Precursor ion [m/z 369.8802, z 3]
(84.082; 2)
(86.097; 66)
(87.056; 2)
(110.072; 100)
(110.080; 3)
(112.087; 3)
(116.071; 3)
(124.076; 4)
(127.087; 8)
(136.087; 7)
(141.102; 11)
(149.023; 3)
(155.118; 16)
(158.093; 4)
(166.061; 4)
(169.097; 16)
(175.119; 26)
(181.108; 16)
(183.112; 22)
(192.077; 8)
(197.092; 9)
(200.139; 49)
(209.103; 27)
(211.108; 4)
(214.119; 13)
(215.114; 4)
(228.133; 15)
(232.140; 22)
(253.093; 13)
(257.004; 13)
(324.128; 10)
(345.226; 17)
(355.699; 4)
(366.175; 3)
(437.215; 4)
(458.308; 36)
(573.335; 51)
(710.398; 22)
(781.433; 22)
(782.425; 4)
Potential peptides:
  VNIAHDLLGR	0.99
PTMs: none; Chemical formula: C48H82N16O14; Calculated mass: 1106.6196 Da; Precursor mass error: -0.8 ppm; Intensity explained: 81%; Cleavages seen: 8 of 9; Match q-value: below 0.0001; Order not shown by the fragments: V1-N2
Labelled peaks:
175.119,y1
232.140,y2
345.226,y3
458.308,y4
573.335,y5
710.398,y6
355.699,y6++
781.433,y7
214.119,b2
158.093,y1-NH3
215.114,y2-NH3
197.092,b2-NH3
181.108,int AH-CO
200.139,int NI-CO
209.103,int AH
228.133,int NI
253.093,int HD
324.128,int AHD
366.175,int HDL
437.215,int IAHD
86.097,imm(L/I)
87.056,imm(N)
110.072,imm(H)
112.087,imm(R-NH3)

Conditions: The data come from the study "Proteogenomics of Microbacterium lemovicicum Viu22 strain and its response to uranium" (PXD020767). Sample organism: Microbacterium sp. LEw-1055. Recorded for this sample: strain: Viu22. Protein digestion was performed with trypsin. Data were collected on Q Exactive HF.